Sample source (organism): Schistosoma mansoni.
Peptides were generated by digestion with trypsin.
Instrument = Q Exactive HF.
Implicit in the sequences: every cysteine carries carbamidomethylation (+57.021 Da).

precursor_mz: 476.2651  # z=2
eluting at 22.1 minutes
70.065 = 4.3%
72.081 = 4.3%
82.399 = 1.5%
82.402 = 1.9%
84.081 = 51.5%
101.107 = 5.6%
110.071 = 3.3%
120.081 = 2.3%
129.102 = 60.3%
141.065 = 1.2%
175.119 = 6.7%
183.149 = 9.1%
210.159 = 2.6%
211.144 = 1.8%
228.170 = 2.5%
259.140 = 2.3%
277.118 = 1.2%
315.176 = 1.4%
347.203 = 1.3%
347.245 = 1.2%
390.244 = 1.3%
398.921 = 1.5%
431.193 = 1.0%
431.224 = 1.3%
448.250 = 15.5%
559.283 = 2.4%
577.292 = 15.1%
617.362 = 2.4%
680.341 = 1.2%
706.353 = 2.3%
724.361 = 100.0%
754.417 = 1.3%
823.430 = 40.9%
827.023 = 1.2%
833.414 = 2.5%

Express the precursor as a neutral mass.
950.516 Da, the result of (m/z minus 1.00728) times 2.

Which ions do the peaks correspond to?
y1 175.119; y3 347.203; y4 448.250; y5 577.292; y6 724.361; y7 823.430; b2 228.170; y2-NH3 259.140; y4-NH3 431.224; y5-H2O 559.283; y6-H2O 706.353; b2-H2O 210.159; b2-NH3 211.144; a1 101.107; a3 347.245; FE internal 277.118; imm. V 72.081; imm. K-NH3 84.081; imm. F 120.081

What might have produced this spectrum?
KVFETATR (0.99)